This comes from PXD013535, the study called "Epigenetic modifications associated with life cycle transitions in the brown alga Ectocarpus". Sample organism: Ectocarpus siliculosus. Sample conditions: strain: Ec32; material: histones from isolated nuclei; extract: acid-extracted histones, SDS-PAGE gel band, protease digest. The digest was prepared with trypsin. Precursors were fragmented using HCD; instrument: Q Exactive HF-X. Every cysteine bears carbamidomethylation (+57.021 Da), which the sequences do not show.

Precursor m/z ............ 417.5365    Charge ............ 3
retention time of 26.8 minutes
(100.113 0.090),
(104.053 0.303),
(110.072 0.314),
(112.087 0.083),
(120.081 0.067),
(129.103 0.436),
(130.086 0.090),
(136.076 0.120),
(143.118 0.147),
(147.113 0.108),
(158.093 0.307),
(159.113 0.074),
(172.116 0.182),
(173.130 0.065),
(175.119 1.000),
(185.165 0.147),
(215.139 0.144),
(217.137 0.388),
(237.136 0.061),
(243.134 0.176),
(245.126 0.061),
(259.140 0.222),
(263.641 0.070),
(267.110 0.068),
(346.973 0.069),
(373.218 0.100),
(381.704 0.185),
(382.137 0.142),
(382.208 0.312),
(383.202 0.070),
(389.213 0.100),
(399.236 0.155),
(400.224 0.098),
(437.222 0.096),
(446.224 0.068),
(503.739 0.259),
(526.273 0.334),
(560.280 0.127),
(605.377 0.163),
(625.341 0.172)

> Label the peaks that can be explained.
175.12 y1 +R
389.21 y3 +VD
526.27 y4 +H
263.64 y4^2+
625.34 y5 +V
381.70 y6^2+ +H
446.22 y7^2+ +E
503.74 y8^2+ +D
560.28 y9^2+ +I
158.09 y1-NH3
437.22 y7-H2O^2+
217.14 a2
237.14 internal HV
267.11 internal EH
382.14 internal DEH
104.05 imm M
110.07 imm H
112.09 imm R-NH3

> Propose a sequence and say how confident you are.
#1 MIDEHVHVDR, firm

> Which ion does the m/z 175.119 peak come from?
Peak m/z 175.119 -> y1: the last residue (R), charge 1+.

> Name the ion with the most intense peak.
The peak at m/z 175.119 is the ion y1, which here means the last residue (R), charge 1+.

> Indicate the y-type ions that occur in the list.
y1, y3, y4, y5, y6, y7, y8 and y9.

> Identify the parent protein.
NADH dehydrogenase [ubiquinone] 1 beta subcomplex subunit 9 (Esi_0148_0062, D8LFF1), residues 84 to 93.